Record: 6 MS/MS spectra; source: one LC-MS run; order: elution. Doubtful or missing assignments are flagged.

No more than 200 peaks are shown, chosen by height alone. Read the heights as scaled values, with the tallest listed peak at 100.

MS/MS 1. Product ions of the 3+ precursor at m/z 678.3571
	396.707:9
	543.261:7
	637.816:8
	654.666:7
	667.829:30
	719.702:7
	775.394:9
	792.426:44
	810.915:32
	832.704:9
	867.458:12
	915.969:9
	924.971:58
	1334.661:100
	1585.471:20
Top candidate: ALDLASKPEGTGTPTK[+57.0215]DFK
ID confidence: 30%
Assigned peaks:
  1334.661 y(12)
  924.971 y(17)(2+)
  792.426 y(6)
  810.915 y(15)(2+)
  667.829 y(12)(2+)
  867.458 y(16)(2+)
  775.394 y(14)(2+)
  915.969 y(17)-18(2+)

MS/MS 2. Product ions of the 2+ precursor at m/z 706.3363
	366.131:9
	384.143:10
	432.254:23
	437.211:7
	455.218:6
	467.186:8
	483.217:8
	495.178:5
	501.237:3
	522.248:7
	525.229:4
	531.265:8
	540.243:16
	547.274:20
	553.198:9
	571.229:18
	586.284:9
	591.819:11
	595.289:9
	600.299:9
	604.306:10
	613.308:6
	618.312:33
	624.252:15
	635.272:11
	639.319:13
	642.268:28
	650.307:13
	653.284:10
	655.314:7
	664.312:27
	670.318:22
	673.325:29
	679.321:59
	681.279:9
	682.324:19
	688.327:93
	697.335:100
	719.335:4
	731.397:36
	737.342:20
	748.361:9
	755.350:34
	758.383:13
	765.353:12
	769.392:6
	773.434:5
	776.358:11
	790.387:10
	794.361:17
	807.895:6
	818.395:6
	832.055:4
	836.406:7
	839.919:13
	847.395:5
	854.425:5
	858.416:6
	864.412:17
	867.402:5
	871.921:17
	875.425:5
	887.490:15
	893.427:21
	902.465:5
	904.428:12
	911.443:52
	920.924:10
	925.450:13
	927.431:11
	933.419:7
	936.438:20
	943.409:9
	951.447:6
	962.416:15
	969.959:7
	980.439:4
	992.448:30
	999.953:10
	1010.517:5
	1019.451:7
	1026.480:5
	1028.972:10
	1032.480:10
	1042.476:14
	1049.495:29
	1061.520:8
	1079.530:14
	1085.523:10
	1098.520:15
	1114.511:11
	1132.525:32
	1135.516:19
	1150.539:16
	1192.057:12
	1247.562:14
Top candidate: unassigned

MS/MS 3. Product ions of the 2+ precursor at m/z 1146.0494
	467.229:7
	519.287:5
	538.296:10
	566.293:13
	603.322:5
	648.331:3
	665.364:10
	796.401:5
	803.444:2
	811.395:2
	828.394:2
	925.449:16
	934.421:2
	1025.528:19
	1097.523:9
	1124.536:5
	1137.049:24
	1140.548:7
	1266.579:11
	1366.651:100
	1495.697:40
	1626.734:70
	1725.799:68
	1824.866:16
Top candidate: PPTGNVVMEPEDTLYEGSISR
ID confidence: 99%
Mass error: +2.4 ppm
Explained intensity: 97%
Bonds covered: 11 of 20
From protein: Uncharacterized protein At2g34460, chloroplastic (At2g34460, Q8H124)
Species: Arabidopsis thaliana
Assigned peaks:
  1366.651 y(12)
  1626.734 y(14)
  1725.799 y(15)
  1495.697 y(13)
  1137.049 parent-18(2+)
  1025.528 y(9)
  1824.866 y(16)
  925.449 b(9)
  566.293 b(6)
  1266.579 b(12)
  665.364 b(7)
  538.296 a(6)
  1097.523 y(20)(2+)
  467.229 b(5)
  1140.548 y(10)
  796.401 b(8)
  519.287 y(5)
  648.331 y(6)
  811.395 y(7)

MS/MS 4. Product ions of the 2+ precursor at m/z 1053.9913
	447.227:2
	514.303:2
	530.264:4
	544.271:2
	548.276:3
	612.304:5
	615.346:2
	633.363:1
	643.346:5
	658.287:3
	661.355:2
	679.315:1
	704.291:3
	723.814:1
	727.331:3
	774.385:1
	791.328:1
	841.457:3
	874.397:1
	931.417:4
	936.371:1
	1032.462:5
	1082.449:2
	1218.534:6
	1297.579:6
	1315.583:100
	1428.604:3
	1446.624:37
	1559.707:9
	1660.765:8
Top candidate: FVAETIMPGETGFDSYGASK
ID confidence: 90%
Mass error: +3.1 ppm
Explained intensity: 93%
Bonds covered: 10 of 19
Assigned peaks:
  1315.583 y(13)
  1446.624 y(14)
  1559.707 y(15)
  1660.765 y(16)
  1297.579 y(13)-18
  1218.534 y(12)
  612.304 y(6)
  643.346 b(6)-18
  1032.462 y(10)
  530.264 b(5)-18
  931.417 y(9)
  1428.604 y(14)-18
  548.276 b(5)
  658.287 y(13)(2+)
  727.331 y(7)
  661.355 b(6)
  447.227 b(4)
  723.814 y(14)(2+)
  774.385 b(7)-18
  874.397 y(8)
  633.363 a(6)

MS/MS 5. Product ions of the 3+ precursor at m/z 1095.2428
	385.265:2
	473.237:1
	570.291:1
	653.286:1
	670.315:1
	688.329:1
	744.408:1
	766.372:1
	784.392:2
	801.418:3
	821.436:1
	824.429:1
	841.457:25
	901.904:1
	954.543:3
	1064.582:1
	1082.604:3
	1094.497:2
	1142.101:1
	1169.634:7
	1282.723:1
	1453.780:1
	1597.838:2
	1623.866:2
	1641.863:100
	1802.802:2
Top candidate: not identified

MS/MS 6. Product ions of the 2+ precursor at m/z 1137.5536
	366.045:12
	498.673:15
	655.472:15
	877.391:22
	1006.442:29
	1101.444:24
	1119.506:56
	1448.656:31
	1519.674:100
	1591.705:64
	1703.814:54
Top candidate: EIGSALLAAEEAIEDVEETER
ID confidence: 90%
Mass error: +0.7 ppm
Explained intensity: 69%
Bonds covered: 6 of 20
Assigned peaks:
  1519.674 y(13)
  1119.506 y(9)
  1703.814 y(15)
  1448.656 y(12)
  1006.442 y(8)
  877.391 y(7)

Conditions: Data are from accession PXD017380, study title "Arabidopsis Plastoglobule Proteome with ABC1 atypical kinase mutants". Sample: Arabidopsis thaliana. The sample: strain: Col-0; time: 2.5 weeks growth; medium: soil, 16 hour photoperiod. The proteins were cleaved with trypsin. Instrument used: Q Exactive.